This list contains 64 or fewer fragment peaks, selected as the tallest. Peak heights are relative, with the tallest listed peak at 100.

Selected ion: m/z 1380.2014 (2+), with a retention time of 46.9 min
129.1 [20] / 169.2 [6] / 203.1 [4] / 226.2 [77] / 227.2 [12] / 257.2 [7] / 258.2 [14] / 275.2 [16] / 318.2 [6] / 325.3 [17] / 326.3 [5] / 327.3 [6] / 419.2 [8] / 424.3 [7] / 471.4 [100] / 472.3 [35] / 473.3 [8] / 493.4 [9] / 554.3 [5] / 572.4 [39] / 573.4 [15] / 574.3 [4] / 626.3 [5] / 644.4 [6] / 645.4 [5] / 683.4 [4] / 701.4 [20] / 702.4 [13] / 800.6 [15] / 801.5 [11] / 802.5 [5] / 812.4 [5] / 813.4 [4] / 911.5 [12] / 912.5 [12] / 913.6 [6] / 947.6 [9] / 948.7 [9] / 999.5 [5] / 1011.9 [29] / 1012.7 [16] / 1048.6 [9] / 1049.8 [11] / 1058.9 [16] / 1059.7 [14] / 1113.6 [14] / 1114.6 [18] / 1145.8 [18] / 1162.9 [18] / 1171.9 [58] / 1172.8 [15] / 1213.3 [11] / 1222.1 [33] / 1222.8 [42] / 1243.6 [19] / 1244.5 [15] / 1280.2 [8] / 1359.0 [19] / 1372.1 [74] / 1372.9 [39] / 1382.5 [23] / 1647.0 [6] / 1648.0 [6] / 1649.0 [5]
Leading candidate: AMDTPKPAVSDEKNINTFVETPVQK
Match probability: 0.99
PTMs: none; Elemental formula: C120H195N31O41S; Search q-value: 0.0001; Source protein: Proliferation marker protein Ki-67 (MKI67, P46013); Protein positions: 2386-2410; Protein's organism: Homo sapiens; Measured neutral mass: 2758.388 Da
Peak assignments:
y4 471.4
p-17^2 1372.1
y5 572.4
y4 isotope 472.3
y22^2 1222.1
y6 701.4
y1-18 129.1
y19^2 1058.9
y2 275.2
y7 800.6
y5 isotope 573.4
b11 1113.6
y2-17 258.2
b9 911.5
y19-18^2 1049.8
y8 947.6
y9 1048.6
b4 419.2
y2-18 257.2
b3 318.2
y14 isotope 1648.0
y14 1647.0
b6 644.4
b6-18 626.3
y5-18 554.3
b8 812.4
y6-18 683.4
b2 203.1

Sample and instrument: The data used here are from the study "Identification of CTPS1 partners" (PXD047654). The sample is from Homo sapiens. Recorded for this sample: strain: HEK293T; material: cells; extract: GFP-Trap immunoprecipitate, on-bead tryptic digest. The peptides come from proteins digested with trypsin. Fragment spectra were generated by HCD and measured on Orbitrap Fusion. Fragment tolerance: 0.5 m/z.